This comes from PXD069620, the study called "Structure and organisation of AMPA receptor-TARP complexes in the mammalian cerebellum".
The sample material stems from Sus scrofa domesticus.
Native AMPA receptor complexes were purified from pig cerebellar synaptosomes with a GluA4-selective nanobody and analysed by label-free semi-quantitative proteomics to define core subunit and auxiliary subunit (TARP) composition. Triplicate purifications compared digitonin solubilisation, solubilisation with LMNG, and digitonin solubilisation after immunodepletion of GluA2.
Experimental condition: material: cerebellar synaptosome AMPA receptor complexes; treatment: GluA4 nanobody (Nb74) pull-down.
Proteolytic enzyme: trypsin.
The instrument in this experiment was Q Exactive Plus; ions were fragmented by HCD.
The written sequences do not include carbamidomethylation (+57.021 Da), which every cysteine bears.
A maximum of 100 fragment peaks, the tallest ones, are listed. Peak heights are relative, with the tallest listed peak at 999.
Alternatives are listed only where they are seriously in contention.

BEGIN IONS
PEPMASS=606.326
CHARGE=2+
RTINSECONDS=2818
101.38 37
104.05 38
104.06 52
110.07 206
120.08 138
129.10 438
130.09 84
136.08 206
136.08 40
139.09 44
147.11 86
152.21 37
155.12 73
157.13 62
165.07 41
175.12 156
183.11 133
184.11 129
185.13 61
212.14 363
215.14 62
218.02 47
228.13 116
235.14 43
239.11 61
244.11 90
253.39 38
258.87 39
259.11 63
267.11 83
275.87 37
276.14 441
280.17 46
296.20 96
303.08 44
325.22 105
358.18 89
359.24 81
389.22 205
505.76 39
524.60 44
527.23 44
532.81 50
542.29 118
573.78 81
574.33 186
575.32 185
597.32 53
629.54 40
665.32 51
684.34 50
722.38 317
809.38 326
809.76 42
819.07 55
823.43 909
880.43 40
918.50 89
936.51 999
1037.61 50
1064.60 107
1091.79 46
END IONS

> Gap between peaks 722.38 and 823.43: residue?
The step is 101.05; threonine (T) has residue mass 101.05 and matches it.

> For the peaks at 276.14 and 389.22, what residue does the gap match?
Observed 113.08, residue mass 113.08, matched to leucine or isoleucine (L/I).

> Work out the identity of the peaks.
175.12: y(1) +R
359.24: y(3) +AI
575.32: y(5) +SE
722.38: y(6) +F
823.43: y(7) +T
936.51: y(8) +L
1064.60: y(9) +K
532.81: y(9)++
276.14: b(2) +M[Oxidation]K
389.22: b(3) +L
918.50: y(8)-H2O
212.14: b(2)-CH4SO
259.11: b(2)-NH3
325.22: b(3)-CH4SO
574.33: precursor-CH4SO++
597.32: precursor-H2O++
157.13: int(AI-CO)
185.13: int(AI)
215.14: int(LT)
104.05: Imm-M
120.08: Imm-F

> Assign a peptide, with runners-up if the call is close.
M[Oxidation]KLTFSEAIR
Reliability: firm, 99%

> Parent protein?
Glutamate receptor (A0A480ECV5), residues 847 to 856; number of other genes with the same peptide: 3.